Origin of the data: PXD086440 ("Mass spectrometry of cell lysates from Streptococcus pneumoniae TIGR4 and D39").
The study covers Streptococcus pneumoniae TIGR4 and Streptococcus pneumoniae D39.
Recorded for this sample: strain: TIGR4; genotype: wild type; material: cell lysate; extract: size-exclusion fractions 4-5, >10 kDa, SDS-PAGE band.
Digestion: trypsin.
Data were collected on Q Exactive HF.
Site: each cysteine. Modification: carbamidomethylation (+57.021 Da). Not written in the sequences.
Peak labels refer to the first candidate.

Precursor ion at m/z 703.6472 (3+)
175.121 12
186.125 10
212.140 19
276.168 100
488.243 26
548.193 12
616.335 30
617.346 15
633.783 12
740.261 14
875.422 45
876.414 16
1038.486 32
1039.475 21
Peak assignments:
m/z 175.121: y1
m/z 212.140: b2-64
m/z 276.168: y2
m/z 488.243: y4
m/z 616.335: y5
m/z 875.422: y8
m/z 1038.486: y9
Candidate peptides:
1. M(ox)KYDDAM(ox)ALYGSDKPDTR - 0.90
Formula: C88H137N23O33S2
Precursor error: +0.3 ppm
Backbone bonds with an ion: 6 of 17
From protein: Aspartate--tRNA ligase (aspS, Q04I59)
Residues: 274-291
Species: Streptococcus pneumoniae
Measured neutral mass: 2107.920 Da